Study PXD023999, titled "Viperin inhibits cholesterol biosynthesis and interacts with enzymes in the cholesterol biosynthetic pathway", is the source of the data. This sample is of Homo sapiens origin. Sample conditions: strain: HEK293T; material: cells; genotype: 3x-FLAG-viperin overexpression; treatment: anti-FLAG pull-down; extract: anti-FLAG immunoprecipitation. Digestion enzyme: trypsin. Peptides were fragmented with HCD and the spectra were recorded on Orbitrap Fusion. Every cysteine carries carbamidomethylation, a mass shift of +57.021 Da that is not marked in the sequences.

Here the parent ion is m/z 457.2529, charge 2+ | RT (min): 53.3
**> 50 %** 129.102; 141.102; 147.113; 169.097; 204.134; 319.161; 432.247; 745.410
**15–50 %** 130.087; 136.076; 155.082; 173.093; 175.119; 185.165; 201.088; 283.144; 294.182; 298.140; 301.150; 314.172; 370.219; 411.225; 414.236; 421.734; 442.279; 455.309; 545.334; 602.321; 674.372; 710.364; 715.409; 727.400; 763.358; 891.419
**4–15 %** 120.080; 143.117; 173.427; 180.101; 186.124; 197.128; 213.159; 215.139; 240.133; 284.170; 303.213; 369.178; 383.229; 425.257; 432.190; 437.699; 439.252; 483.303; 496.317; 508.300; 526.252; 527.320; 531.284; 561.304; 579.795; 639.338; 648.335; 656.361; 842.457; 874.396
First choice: APAEILN(deam)GK 0.99
Mods: deamidation on N7
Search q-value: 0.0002
Protein: C-1-tetrahydrofolate synthase, cytoplasmic (MTHFD1, P11586)
Organism: Homo sapiens
Neutral mass: 912.491 Da
Order not fixed by the main ion series: none
Fragment ions:
- 129.102: y1-H2O
- 130.087: y1-NH3
- 141.102: a2
- 147.113: y1
- 169.097: b2
- 173.093: internal AE-CO
- 186.124: y2-H2O
- 201.088: internal AE
- 204.134: y2
- 240.133: b3
- 298.140: internal PAE
- 301.150: y3-H2O
- 314.172: internal AEI
- 319.161: y3
- 369.178: b4
- 411.225: internal PAEI
- 414.236: y4-H2O
- 421.734: y8^2+
- 432.247: y4
- 545.334: y5
- 639.338: internal PAEILN(deam)
- 656.361: y6-H2O
- 674.372: y6
- 727.400: y7-H2O
- 745.410: y7
- 842.457: y8